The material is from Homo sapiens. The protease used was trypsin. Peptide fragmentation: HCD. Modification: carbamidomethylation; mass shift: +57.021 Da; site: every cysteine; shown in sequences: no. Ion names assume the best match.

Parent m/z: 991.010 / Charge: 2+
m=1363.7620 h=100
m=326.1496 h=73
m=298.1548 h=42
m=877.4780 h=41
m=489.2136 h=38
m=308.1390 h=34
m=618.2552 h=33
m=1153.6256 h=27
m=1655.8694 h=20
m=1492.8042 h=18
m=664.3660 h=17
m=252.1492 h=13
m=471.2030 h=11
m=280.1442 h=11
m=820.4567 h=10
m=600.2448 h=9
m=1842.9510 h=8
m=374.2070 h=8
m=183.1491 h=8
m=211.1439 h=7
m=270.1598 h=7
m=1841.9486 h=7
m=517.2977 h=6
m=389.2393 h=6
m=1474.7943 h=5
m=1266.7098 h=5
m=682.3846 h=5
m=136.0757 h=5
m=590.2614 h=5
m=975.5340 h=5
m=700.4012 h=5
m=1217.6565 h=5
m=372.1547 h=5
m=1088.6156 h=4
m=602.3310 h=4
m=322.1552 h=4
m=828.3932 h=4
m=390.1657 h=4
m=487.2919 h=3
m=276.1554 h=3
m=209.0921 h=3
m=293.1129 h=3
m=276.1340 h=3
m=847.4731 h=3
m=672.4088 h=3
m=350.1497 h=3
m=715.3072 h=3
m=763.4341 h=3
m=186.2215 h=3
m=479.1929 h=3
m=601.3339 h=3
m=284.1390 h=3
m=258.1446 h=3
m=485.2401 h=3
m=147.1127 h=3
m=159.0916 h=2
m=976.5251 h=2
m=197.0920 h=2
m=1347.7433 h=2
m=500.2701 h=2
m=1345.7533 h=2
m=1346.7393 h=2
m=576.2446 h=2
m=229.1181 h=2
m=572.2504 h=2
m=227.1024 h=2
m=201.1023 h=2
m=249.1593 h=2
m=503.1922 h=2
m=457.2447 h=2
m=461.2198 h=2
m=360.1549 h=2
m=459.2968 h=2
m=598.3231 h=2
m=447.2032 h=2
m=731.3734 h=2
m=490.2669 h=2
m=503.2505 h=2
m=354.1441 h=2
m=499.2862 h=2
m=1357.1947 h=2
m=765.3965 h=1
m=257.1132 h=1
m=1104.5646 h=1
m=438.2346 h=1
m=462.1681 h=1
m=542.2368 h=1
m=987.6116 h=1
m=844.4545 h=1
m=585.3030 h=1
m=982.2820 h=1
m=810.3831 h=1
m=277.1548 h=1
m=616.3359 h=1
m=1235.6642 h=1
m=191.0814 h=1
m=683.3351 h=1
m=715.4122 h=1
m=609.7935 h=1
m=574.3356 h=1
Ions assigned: 147.1127 y1 +K; 276.1554 y2 +E; 389.2393 y3 +L; 517.2977 y4 +Q; 664.3660 y5 +F; 763.4341 y6 +V; 820.4567 y7 +G; 877.4780 y8 +G; 1153.6256 y10 +YL; 1266.7098 y11 +I; 1363.7620 y12 +P; 682.3846 y12(2+); 1492.8042 y13 +E; 1655.8694 y14 +Y; 1841.9486 y15 +W; 326.1496 b2 +[+42.0106]-PW; 489.2136 b3 +Y; 618.2552 b4 +E; 715.3072 b5 +P; 828.3932 b6 +I; 258.1446 y2-H2O; 499.2862 y4-H2O; 500.2701 y4-NH3; 1345.7533 y12-H2O; 1346.7393 y12-NH3; 1474.7943 y13-H2O; 308.1390 b2-H2O; 471.2030 b3-H2O; 600.2448 b4-H2O; 810.3831 b6-H2O; 298.1548 a2; 461.2198 a3; 590.2614 a4; 183.1491 internal PI-CO; 209.0921 internal EP-H2O; 211.1439 internal PI; 227.1024 internal EP; 249.1593 internal IY-CO; 276.1340 internal FQ; 277.1548 internal IY; 293.1129 internal YE; 322.1552 internal WY-CO; 350.1497 internal WY; 372.1547 internal YEP-H2O; 374.2070 internal PIY; 390.1657 internal YEP; 479.1929 internal WYE; 487.2919 internal PIYL; 503.2505 internal YEPI; 576.2446 internal WYEP; 601.3339 internal PIYLGG; 136.0757 Imm-Y; 159.0916 Imm-W; 1347.7433 y12-NH3 13C; 1842.9510 y15 13C
Ranked matches:
#1 [+42.0106]-PWYEPIYLGGVFQLEK | 99%
Molecular formula: C98H137N19O25
Theoretical neutral mass: 1980.0033 Da
Matched intensity: 84%
Bonds covered: 14 of 15
Taxon: Homo sapiens
Residues the ladder does not order: Y7-L8